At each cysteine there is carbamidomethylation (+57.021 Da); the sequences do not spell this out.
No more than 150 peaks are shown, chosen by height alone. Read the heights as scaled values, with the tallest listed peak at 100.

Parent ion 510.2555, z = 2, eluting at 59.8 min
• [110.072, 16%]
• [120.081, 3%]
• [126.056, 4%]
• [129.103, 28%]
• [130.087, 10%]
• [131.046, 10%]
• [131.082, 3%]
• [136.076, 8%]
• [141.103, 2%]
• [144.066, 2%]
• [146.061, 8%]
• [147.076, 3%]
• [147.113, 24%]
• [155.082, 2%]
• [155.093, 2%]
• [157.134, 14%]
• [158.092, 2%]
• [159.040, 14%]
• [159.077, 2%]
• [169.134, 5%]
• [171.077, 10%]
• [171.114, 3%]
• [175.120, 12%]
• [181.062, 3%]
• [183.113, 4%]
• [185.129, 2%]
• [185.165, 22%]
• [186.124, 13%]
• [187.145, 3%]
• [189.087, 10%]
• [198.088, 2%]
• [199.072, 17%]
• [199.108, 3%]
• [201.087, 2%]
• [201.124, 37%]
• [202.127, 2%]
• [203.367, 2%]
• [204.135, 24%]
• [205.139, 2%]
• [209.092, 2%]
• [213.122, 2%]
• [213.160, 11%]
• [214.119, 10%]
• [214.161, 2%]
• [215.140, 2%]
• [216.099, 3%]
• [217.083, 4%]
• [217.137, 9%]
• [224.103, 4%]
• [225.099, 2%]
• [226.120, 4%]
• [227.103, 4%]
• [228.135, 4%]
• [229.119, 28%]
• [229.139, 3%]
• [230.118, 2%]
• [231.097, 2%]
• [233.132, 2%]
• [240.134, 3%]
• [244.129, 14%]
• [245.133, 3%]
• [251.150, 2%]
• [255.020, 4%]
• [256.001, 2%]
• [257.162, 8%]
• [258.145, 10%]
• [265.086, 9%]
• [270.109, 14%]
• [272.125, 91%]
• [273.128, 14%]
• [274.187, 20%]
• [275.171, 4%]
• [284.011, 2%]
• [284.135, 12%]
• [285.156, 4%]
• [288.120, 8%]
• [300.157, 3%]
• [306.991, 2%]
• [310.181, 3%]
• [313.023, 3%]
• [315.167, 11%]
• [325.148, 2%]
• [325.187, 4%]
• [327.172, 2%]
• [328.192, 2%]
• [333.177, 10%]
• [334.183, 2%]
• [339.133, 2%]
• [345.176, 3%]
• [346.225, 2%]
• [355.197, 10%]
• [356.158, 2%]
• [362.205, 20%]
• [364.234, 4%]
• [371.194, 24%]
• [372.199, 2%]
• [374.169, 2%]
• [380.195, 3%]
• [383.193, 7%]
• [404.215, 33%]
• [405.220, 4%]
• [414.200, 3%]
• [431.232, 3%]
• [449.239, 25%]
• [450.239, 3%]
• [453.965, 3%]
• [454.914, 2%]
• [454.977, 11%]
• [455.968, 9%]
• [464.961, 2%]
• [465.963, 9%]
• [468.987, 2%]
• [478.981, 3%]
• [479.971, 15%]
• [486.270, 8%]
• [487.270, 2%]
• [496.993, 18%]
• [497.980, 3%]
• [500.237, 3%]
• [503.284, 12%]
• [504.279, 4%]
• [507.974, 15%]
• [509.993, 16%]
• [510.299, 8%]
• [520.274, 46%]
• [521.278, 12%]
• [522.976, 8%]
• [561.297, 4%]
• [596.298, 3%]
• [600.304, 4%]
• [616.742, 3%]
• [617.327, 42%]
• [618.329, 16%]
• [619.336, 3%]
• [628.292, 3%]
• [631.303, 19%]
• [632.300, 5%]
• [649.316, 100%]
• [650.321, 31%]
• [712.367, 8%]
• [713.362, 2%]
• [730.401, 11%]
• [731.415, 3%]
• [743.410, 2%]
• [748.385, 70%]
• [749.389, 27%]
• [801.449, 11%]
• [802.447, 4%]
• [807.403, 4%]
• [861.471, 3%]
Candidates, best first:
1. [+43.0058]-DIVEASSQK | almost certain
Modifications: carbamylation on the N-terminus; Formula: C41H70N12O18; Monoisotopic mass: 1018.4931 Da; Backbone bonds with an ion: 8 of 8; From protein: Cap-specific mRNA (nucleoside-2'-O-)-methyltransferase 1 (CMTR1, Q8N1G2); Measured neutral mass: 1018.496 Da; Stretches of unproven order: none
Peak annotations: 649.316 y6, 272.125 b2, 748.385 y7, 520.274 y5, 201.124 VE-CO internal, 650.321 y6 M+1, 229.119 VE internal, 129.103 y1-H2O, 749.389 y7 M+1, 449.239 y4, 147.113 y1, 371.194 b3, 185.165 IV-CO internal, 362.205 y3, 631.303 y6-H2O, 244.129 a2, 159.040 b1, 273.128 b2 M+1, 521.278 y5 M+1, 213.160 IV internal, 130.087 y1-NH3, 258.145 y2-NH3, 131.046 a1, 257.162 y2-H2O, 275.171 y2, 861.471 y8, 216.099 SQ internal, 450.239 y4 M+1, 245.133 a2 M+1, 500.237 b4, 131.082 AS-CO internal, 300.157 VEA internal, 345.176 y3-NH3, 374.169 ASSQ internal, 372.199 b3 M+1, 214.161 IV internal M+1, 159.077 AS internal, 202.127 VE-CO internal M+1, 198.088 SQ-H2O internal, 201.087 EA internal
Likely also present: ESAINVAEGK, 2+, precursor 509.27. Ions: 204.135 y2, 217.083 b2, 288.120 b3, 333.177 y3, 404.215 y4, 503.284 y5, 617.327 y6, 801.449 y8

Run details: Taxonomy: Homo sapiens. Experimental condition: strain: HEK293T; material: cells; method: Q Exactive, data-dependent MS/MS. The digestion used trypsin. Acquired with HCD fragmentation.